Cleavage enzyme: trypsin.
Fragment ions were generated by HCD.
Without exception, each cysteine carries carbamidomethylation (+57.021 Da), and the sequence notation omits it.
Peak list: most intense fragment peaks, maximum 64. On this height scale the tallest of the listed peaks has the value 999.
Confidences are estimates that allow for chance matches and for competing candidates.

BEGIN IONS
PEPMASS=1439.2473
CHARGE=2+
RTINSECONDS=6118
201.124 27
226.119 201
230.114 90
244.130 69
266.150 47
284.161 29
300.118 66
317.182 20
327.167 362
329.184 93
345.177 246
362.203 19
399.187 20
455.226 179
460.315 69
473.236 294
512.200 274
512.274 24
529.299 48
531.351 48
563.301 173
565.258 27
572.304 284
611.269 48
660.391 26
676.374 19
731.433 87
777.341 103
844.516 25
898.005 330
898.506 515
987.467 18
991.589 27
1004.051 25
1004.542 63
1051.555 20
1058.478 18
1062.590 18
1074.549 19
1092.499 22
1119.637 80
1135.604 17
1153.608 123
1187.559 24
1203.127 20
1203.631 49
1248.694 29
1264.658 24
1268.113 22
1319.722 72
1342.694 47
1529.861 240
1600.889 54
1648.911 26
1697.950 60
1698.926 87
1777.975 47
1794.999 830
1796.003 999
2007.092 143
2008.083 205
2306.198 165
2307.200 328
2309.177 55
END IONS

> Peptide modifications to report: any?
Reportable modification: yes; carbamylation on the N-terminus.

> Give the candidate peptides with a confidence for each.
(carb)-TVTQVPSDPDPPAPLAEGAFLAEASLLK (99%)

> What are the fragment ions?
201.124 [int VT]; 226.119 [b2-H2O]; 230.114 [int TQ]; 244.130 [b2]; 266.150 [int PPA]; 284.161 [int VPS]; 300.118 [int PSD]; 317.182 [a3]; 327.167 [b3-H2O]; 329.184 [int VTQ]; 345.177 [b3]; 399.187 [int VPSD]; 455.226 [b4-H2O]; 460.315 [y4]; 473.236 [b4]; 512.200 [int PSDPD]; 531.351 [y5]; 572.304 [b5]; 660.391 [y6]; 731.433 [y7]; 844.516 [y8]; 898.005 [y18++]; 898.506 [y18++ M+1]; 991.589 [y9]; 1004.051 [y20++]; 1119.637 [y11]; 1153.608 [y23++]; 1203.127 [y24++]; 1203.631 [y24++ M+1]; 1248.694 [y12]; 1319.722 [y13]; 1529.861 [y15]; 1600.889 [y16]; 1697.950 [y17]; 1777.975 [y18-NH3]; 1794.999 [y18]; 1796.003 [y18 M+1]; 2007.092 [y20]; 2008.083 [y20 M+1]; 2306.198 [y23]; 2307.200 [y23 M+1]

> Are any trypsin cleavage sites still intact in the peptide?
It has none.

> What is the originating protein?
Zinc finger protein 687 (ZNF687, Q8N1G0), residues 345 to 372.